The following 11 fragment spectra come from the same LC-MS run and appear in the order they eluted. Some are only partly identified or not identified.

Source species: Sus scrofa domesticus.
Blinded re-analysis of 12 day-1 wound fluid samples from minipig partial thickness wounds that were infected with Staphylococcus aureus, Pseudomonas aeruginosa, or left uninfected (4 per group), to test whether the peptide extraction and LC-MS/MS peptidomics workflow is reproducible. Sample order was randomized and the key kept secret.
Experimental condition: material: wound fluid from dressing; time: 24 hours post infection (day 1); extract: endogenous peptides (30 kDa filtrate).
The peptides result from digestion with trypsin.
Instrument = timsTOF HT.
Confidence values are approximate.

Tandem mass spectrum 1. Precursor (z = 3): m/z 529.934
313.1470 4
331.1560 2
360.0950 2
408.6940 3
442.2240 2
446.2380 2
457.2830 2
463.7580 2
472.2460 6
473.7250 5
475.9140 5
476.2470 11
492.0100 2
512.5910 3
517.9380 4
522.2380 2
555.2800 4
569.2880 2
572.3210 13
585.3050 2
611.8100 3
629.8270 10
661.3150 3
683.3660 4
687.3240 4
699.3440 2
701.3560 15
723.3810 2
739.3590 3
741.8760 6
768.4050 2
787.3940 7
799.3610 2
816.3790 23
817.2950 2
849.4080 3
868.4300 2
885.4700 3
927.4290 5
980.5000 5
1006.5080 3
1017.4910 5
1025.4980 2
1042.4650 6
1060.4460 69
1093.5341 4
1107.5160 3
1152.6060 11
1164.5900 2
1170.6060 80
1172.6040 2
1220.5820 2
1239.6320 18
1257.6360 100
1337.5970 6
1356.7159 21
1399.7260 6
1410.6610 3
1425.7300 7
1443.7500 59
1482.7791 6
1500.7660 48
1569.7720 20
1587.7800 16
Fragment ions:
ion	m/z
y4	472.2460
y7 +SEV	787.3940
y11	1170.6060
y12 +S	1257.6360
y13 +V	1356.7159
y14 +S	1443.7500
y15 +G	1500.7660
b4	331.1560
b11	1017.4910
y11-18	1152.6060
y12-18	1239.6320
y14-18	1425.7300
y15-18	1482.7791
y15-18^2	741.8760
b4-18	313.1470
Top hit: SGSVSPGTKSEVHTSK
Confidence in the match: 98%
Modifications: none

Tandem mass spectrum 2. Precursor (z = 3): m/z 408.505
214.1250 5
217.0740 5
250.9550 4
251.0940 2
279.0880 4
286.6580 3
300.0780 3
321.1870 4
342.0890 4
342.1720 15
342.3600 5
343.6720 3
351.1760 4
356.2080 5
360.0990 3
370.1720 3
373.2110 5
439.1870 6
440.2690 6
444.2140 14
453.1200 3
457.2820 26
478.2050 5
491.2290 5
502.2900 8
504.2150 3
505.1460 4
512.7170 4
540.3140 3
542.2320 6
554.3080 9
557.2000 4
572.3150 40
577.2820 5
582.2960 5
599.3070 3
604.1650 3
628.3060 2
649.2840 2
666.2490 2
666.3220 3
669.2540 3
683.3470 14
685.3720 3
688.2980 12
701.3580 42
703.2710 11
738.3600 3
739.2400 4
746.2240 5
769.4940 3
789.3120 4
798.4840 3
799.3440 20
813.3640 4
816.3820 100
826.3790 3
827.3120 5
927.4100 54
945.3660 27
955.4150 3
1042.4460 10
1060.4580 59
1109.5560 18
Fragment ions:
ion	m/z
y4	457.2820
y5 +D	572.3150
y5^2	286.6580
y6 +E	701.3580
y6^2	351.1760
y7 +D	816.3820
y9 +DE	1060.4580
y4-17	440.2690
y5-18	554.3080
y6-18	683.3470
y6-18^2	342.1720
y7-17	799.3440
y8-18	927.4100
y9-18	1042.4460
Top hit: YDEDEDGRPK
Confidence in the match: 98%
Modifications: none

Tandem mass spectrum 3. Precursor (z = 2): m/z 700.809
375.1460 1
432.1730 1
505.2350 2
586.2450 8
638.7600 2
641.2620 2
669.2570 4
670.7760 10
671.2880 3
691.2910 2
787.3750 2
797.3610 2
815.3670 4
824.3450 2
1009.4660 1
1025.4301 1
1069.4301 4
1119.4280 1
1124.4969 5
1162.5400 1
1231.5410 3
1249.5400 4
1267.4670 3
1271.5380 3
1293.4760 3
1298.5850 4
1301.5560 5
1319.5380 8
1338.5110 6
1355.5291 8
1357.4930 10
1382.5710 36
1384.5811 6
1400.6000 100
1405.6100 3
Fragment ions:
ion	m/z
y4	375.1460
y5 +G	432.1730
y7 +PG	586.2450
y9 +TH	824.3450
y11 +GK	1009.4660
y11^2	505.2350
y12 +D	1124.4969
b7	815.3670
b7-18	797.3610
b12-18	1162.5400
b13-18	1249.5400
a7	787.3750
p	1400.6000
Top hit: EFDGKTHPGGPGSD
Confidence in the match: 90%
Modifications: none

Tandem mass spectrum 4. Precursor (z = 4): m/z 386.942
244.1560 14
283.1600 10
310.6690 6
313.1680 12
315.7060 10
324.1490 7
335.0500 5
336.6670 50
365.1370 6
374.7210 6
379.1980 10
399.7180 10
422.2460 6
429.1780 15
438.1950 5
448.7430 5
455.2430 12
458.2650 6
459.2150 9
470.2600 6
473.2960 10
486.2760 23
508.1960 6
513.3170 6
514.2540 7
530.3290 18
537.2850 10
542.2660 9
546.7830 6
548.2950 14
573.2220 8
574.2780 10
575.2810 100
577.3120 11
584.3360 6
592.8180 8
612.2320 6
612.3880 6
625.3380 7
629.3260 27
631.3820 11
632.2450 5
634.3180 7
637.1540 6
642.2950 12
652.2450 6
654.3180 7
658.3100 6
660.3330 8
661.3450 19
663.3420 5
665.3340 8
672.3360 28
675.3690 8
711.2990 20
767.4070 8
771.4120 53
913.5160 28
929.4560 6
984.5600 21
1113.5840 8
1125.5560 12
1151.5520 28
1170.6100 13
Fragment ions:
ion	m/z
y4	473.2960
y5 +G	530.3290
y8 +FHV	913.5160
y9 +A	984.5600
y10 +E	1113.5840
y11 +G	1170.6100
y12^2 +S	629.3260
b7	632.2450
y7-18^2	374.7210
y8-17^2	448.7430
y10-18^2	548.2950
b13-18^2	642.2950
Top hit: ESASGEAFHVGKTPK
Confidence in the match: 55%
Alternatives: something unlisted [45%]

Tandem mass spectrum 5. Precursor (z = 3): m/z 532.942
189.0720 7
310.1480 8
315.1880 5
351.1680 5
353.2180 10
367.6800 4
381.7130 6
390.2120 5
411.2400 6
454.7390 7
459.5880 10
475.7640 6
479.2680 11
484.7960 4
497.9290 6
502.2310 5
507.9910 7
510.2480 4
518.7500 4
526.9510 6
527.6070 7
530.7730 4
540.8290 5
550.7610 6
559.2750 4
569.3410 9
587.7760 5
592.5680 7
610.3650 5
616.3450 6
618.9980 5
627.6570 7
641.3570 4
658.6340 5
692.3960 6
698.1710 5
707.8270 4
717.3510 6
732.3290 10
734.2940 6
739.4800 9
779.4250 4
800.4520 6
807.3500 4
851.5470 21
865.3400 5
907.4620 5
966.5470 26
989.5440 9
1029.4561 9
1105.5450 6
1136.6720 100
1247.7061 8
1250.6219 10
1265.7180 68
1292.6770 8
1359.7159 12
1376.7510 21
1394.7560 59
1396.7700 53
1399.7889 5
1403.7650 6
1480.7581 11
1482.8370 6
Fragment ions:
ion	m/z
y6	610.3650
y8 +LK	851.5470
y11 +GLD	1136.6720
y12 +E	1265.7180
y13 +E	1394.7560
y12-18	1247.7061
y13-18	1376.7510
b14-17^2	717.3510
Top hit: DSEEGLDLKGGHVIK
Confidence in the match: 30%
Alternatives: something unlisted [70%]

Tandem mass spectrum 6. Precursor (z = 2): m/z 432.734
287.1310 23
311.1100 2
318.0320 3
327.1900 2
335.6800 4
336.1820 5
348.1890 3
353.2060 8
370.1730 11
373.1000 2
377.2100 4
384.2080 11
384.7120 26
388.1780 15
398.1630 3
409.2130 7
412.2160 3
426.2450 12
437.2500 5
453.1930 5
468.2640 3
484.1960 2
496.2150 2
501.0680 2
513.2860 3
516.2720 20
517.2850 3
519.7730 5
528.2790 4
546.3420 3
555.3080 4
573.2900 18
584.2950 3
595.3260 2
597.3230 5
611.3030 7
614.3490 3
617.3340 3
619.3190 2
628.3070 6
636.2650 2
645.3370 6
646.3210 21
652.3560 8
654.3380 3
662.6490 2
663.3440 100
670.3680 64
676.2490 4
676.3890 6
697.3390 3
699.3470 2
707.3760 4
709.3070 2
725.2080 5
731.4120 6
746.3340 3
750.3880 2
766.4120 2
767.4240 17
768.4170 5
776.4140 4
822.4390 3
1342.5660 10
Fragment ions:
ion	m/z
y3 +PGN	287.1310
y4 +T	388.1780
y5 +K	516.2720
y6 +F	663.3440
y7 +I	776.4140
b3 +SIF	348.1890
b7	731.4120
y4-18	370.1730
y6-18	645.3370
y6-17	646.3210
Top hit: SIFKTPGN picked at isotope +1
Confidence in the match: 98%
Modifications: none

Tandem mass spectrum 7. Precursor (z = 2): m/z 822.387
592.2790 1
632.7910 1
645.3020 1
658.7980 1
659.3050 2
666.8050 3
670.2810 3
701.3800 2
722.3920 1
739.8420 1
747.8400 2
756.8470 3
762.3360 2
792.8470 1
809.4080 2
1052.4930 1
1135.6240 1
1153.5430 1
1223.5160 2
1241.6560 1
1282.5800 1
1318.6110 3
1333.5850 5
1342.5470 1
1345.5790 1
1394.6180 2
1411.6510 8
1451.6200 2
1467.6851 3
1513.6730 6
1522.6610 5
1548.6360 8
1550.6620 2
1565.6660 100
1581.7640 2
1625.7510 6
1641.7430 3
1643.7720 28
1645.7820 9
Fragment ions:
ion	m/z
y5	592.2790
b6	722.3920
b7 +S	809.4080
b10 +GGE	1052.4930
b11 +T	1153.5430
b12 +E	1282.5800
b13 +E	1411.6510
b14^2 +T	756.8470
b12-18^2	632.7910
b13-17	1394.6180
b14-18^2	747.8400
p	1643.7720
Top hit: YTRISTSGGETEETL
Confidence in the match: 90%
Modifications: none

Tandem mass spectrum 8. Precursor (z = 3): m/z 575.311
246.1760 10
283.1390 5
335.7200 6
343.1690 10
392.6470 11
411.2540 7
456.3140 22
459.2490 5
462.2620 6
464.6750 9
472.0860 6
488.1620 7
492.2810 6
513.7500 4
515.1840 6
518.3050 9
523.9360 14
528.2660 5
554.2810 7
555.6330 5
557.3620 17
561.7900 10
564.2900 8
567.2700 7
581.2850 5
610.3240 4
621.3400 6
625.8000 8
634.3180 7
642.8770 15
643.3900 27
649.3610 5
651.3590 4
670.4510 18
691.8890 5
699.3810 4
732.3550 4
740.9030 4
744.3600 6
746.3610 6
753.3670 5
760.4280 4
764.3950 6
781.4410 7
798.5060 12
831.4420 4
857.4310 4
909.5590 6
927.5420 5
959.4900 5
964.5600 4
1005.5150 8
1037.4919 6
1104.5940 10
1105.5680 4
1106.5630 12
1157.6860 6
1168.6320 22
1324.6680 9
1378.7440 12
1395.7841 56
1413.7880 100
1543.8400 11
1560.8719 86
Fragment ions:
ion	m/z
y4	456.3140
y5 +T	557.3620
y6 +L	670.4510
y7 +Q	798.5060
y8 +E	927.5420
y11^2 +KTQ	642.8770
y12 +E	1413.7880
y13 +F	1560.8719
y12-18	1395.7841
y13-17	1543.8400
b10-18^2	625.8000
a2	283.1390
Top hit: YFEKTQEQLTPLVK
Confidence in the match: 99%
Modifications: none

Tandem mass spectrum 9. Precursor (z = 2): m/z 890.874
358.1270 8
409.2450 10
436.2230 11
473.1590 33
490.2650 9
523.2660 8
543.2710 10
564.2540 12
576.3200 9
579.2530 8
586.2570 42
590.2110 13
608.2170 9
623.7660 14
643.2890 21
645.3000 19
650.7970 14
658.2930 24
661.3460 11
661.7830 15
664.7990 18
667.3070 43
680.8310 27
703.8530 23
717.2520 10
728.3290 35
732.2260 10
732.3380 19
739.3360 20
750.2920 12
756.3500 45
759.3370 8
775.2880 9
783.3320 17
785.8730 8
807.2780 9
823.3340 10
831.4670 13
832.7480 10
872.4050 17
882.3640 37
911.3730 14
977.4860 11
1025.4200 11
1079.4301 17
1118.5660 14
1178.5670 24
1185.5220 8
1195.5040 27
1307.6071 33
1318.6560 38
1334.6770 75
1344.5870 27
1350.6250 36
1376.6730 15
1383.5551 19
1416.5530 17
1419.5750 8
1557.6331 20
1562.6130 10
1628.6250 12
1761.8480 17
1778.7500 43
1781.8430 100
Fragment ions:
ion	m/z
y9	1025.4200
y11 +GL	1195.5040
b4	473.1590
b5 +L	586.2570
b7 +GL	756.3500
b11	1185.5220
b14 +DDF	1562.6130
b7-17	739.3360
b9-17	911.3730
p-17^2	882.3640
Top hit: DNQDLGLDGQEDDFTV
Confidence in the match: 60%
Alternatives: something unlisted [40%]

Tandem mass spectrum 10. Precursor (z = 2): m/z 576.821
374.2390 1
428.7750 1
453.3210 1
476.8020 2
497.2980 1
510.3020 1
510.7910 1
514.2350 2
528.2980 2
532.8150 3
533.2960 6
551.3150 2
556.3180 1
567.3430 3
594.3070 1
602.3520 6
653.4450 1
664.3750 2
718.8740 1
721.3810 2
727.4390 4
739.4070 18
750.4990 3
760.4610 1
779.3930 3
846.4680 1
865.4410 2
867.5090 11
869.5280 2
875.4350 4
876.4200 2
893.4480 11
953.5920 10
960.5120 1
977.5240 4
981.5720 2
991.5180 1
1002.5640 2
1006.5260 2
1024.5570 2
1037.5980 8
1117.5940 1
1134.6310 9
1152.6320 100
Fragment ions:
ion	m/z
y3 +NLK	374.2390
y5 +LD	602.3520
y6 +H	739.4070
y7 +K	867.5090
y9 +GL	1037.5980
b6	664.3750
b7 +D	779.3930
b8 +N	893.4480
b9 +L	1006.5260
y9-18^2	510.3020
y9-17^2	510.7910
b8-18	875.4350
b8-17	876.4200
p	1152.6320
Top hit: DGLKHLDNLK
Confidence in the match: 99%
Modifications: none

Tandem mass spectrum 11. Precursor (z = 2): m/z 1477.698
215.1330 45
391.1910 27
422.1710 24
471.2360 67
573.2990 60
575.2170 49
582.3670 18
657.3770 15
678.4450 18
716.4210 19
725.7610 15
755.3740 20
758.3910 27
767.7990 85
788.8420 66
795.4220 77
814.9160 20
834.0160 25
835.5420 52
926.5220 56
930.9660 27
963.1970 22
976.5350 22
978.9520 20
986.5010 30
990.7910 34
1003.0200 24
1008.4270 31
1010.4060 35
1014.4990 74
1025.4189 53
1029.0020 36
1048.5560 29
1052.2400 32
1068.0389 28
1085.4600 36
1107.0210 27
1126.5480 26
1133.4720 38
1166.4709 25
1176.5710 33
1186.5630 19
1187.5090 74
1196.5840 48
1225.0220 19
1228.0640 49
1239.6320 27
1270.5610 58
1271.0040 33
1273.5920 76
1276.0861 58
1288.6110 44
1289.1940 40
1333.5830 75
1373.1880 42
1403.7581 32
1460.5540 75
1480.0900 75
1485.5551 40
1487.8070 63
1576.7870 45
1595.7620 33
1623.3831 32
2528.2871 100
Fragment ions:
ion	m/z
y10	1133.4720
y12 +TV	1333.5830
b10	1288.6110
y14-18^2	788.8420
Top hit: VDWLTEKMREANFTVSSMHGDM(ox)PQK picked at isotope +1
Confidence in the match: 35%
Alternatives: VDWLTEKMREANFTVSSM(ox)HGDMPQK picked at isotope +1 [20%]; something unlisted [45%]
Too few site-determining ions to place the modification firmly.